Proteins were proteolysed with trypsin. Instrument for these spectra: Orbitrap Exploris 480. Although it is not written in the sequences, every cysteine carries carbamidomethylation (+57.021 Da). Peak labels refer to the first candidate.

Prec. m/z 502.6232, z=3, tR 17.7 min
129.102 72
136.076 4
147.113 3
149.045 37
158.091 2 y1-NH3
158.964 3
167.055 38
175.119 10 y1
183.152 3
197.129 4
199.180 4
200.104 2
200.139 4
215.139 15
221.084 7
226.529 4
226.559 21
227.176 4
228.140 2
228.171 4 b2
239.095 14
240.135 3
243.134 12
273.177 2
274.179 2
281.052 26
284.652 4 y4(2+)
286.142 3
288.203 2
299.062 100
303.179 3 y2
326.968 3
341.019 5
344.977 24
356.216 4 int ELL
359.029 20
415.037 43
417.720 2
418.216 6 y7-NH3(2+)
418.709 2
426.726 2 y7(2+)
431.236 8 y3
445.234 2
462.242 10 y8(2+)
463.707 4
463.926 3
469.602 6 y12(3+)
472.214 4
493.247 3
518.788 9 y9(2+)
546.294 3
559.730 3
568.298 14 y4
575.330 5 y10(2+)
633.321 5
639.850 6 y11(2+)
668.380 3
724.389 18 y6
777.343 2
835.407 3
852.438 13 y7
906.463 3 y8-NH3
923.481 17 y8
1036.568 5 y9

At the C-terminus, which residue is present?
Arginine (R).

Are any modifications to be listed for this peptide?
Nope.

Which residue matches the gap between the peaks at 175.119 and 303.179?
The step is 128.060; glutamine (Q) has residue mass 128.059 and matches it.

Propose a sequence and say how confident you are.
VKELLAQGVHQQR (very high)